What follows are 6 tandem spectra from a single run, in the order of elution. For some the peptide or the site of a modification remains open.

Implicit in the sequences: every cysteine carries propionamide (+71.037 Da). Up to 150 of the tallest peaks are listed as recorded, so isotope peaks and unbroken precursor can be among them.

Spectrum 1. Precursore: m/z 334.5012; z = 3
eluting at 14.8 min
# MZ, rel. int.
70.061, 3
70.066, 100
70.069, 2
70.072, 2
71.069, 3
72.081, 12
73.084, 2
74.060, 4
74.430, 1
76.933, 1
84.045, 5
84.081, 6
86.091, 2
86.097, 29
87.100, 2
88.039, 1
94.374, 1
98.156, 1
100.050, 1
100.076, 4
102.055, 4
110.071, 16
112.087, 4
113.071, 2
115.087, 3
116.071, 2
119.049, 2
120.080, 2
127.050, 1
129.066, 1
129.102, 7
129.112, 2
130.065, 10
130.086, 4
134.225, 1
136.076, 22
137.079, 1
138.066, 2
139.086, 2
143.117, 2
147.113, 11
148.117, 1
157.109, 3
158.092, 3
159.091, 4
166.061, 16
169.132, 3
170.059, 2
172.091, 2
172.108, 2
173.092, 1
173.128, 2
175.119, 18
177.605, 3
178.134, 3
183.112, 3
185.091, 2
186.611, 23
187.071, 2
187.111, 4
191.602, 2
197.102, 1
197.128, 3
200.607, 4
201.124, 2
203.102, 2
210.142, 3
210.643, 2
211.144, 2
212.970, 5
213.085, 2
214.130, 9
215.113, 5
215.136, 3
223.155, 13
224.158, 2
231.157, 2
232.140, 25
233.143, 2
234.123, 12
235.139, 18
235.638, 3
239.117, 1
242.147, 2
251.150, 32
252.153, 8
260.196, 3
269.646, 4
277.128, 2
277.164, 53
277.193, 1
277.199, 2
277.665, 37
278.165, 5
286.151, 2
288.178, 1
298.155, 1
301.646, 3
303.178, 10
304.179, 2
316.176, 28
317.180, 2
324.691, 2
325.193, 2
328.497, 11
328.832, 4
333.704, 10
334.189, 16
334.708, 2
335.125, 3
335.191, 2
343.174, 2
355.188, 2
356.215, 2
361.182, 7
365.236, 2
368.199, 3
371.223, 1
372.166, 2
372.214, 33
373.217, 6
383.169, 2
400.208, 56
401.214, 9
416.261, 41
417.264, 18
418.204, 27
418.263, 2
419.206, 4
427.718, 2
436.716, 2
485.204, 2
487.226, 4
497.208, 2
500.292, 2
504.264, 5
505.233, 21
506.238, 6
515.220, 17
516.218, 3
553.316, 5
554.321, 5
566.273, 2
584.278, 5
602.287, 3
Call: RGWPSGEGR (prob. 99%)
Error: -2.1 ppm
Cleavages seen: 7 of 8
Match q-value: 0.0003
Fragment assignments:
immonium P	70.066
immonium P M+1	71.069
immonium E-H2O	84.045
immonium E	102.055
immonium R-NH3	112.087
a1	129.112
y1-H2O	157.109
y1-NH3	158.092
immonium W	159.091
y3-H2O^2	172.091
y1	175.119
int(PS)	185.091
int(GE)	187.071
b3-H2O^2	191.602
b2-NH3	197.102
b3^2	200.607
b2	214.130
y2-NH3	215.113
b2 M+1	215.136
y2	232.140
y2 M+1	233.143
y6^2	301.646
precursor-H2O^3	328.497
precursor-H2O^3 M+1	328.832
y3-H2O	343.174
y3	361.182
a3	372.214
a3 M+1	373.217
b3	400.208
b3 M+1	401.214
y4	418.204
y4 M+1	419.206
y5-H2O	487.226
y5	505.233
y5 M+1	506.238
y6-H2O	584.278
y6	602.287

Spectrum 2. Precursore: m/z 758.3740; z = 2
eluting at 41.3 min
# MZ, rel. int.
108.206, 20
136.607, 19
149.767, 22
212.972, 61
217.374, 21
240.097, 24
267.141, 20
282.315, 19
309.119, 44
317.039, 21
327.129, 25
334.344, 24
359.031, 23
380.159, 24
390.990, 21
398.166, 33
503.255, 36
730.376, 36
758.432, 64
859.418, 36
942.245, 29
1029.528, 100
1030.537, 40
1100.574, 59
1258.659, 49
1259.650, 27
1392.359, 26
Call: EQSAAGLQ[Deamidated]NLGAAER (prob. 90%)
Error: +0.6 ppm
Cleavages seen: 6 of 14
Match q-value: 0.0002
Fragment assignments:
b2-H2O	240.097
b3-H2O	327.129
b4-H2O	398.166
y5	503.255
y7	730.376
y8	859.418
y10	1029.528
y10 M+1	1030.537
y11	1100.574
y13	1258.659

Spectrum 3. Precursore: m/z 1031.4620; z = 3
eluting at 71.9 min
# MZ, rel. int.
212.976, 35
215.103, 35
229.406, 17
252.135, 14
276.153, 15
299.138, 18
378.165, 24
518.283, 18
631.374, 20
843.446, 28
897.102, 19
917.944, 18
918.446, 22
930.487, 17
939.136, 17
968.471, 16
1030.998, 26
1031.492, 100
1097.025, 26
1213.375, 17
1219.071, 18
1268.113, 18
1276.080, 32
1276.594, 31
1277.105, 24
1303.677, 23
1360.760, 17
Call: DVYYN[Deamidated]NMEEVCGGDKPYLSPDILEEK (prob. 50%); else DVYYNNMEEVCGGDKPYLSPDILEEK selected as M+1 (prob. 30%); else DVYYNN[Deamidated]MEEVCGGDKPYLSPDILEEK (prob. 10%)
Fragment assignments, assuming the first:
b2	215.103
y2	276.153
b3	378.165
y4	518.283
y5	631.374
y7	843.446
y16^2	917.944
y16^2 M+1	918.446
y8	930.487
y21^2	1219.071
y11	1303.677

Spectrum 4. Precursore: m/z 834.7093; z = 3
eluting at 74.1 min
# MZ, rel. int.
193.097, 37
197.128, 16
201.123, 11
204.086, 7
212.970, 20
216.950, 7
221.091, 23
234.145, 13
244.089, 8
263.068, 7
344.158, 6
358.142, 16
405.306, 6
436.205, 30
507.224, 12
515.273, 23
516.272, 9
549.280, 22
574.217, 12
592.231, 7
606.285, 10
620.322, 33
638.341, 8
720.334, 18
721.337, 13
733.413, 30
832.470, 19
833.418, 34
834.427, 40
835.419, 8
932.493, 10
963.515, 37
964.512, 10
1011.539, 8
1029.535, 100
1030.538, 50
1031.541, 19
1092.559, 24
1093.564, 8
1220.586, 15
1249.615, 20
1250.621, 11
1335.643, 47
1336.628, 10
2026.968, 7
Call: EVM[Oxidation]DTWTNQMGYPVLNVDNMK selected as M+1 (prob. 90%)
Cleavages seen: 7 of 20
Fragment assignments:
a2	201.123
int(TNQ)	344.158
b3-H2O	358.142
y4	507.224
y9^2	515.273
b5-H2O	574.217
b5	592.231
y5	606.285
y6	720.334
y6 M+1	721.337
y8	932.493
y9-H2O	1011.539
y9	1029.535
y9 M+1	1030.538
y9 M+2	1031.541
y11	1249.615
y11 M+1	1250.621

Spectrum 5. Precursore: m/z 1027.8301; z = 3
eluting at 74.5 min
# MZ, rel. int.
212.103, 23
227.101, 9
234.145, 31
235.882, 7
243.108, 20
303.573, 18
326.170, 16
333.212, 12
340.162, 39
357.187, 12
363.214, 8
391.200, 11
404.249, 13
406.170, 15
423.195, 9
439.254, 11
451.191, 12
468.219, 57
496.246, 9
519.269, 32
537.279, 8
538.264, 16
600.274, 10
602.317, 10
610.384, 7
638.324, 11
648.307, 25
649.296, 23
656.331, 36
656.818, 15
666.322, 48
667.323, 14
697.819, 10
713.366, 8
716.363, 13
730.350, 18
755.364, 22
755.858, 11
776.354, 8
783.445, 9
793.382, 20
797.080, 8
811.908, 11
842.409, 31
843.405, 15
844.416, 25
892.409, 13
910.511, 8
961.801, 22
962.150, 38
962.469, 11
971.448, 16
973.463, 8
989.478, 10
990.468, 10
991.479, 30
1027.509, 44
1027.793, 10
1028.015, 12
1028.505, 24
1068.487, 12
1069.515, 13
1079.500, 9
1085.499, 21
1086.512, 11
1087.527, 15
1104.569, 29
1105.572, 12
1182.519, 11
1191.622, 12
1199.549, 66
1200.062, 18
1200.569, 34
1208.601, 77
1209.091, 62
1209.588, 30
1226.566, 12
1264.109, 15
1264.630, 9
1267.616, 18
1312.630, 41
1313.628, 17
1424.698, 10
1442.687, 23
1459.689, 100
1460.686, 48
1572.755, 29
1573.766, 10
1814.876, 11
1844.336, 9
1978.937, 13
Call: PTPNQQPEVLYNQIFINNEWHDAVSK (prob. 90%)
Error: -10.0 ppm
Cleavages seen: 19 of 25
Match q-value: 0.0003
Fragment assignments:
int(PN)	212.103
int(PE)	227.101
y2	234.145
int(NQ)	243.108
int(PEV)	326.170
y3	333.212
int(PNQ)	340.162
y4	404.249
int(YNQ)	406.170
int(HDAV)	423.195
int(PEVL)	439.254
int(PNQQ)	468.219
y5	519.269
b5	538.264
y10^2	600.274
int(PEVLY)	602.317
y6-H2O	638.324
b6-H2O	648.307
b6-NH3	649.296
y6	656.331
y11^2	656.818
b6	666.322
b6 M+1	667.323
int(PEVLYN)	716.363
y12^2	730.350
y7	842.409
b8	892.409
y24^3	961.801
y8	971.448
b9-H2O	973.463
y16^2	989.478
b9	991.479
y9-NH3	1068.487
y9	1085.499
y9 M+1	1086.512
b10-NH3	1087.527
b10	1104.569
b10 M+1	1105.572
y10-NH3	1182.519
y10	1199.549
y20^2	1208.601
y21-NH3^2	1264.109
b11	1267.616
y11	1312.630
y11 M+1	1313.628
b24^2	1424.698
y12-NH3	1442.687
y12	1459.689
y12 M+1	1460.686
y13	1572.755
y13 M+1	1573.766
y15	1814.876

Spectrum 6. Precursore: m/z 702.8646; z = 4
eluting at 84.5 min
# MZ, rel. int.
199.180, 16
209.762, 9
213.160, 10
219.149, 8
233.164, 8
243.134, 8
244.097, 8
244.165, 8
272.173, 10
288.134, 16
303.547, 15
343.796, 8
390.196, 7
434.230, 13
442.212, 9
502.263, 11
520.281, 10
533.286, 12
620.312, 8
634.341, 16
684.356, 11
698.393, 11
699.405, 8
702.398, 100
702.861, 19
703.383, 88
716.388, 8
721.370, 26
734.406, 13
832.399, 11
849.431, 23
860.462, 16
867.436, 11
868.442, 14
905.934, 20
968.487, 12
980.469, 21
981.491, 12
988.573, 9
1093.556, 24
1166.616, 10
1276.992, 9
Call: ASFITPVPGGVGPMTVAMLMQSTVESAK selected as M+2 (prob. 90%)
Cleavages seen: 9 of 27
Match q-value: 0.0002
Fragment assignments:
b3-H2O	288.134
y4	434.230
b5-H2O	502.263
b5	520.281
y5	533.286
y6	634.341
b7-H2O	698.393
b7	716.388
y7	721.370
y8-NH3	832.399
y8	849.431
y9	980.469
y10	1093.556

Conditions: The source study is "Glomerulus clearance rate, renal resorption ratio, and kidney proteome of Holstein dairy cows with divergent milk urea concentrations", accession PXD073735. Sampled organism(s): Bos taurus. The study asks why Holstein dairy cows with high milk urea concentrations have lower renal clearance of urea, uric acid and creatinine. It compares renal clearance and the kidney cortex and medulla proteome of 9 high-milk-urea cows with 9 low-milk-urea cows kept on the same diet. Conditions of this sample: strain: German Holstein; material: kidney cortex and medulla; medium: total mixed ration, 15% crude protein. The sample was digested using trypsin. Source instrument: Q Exactive HF.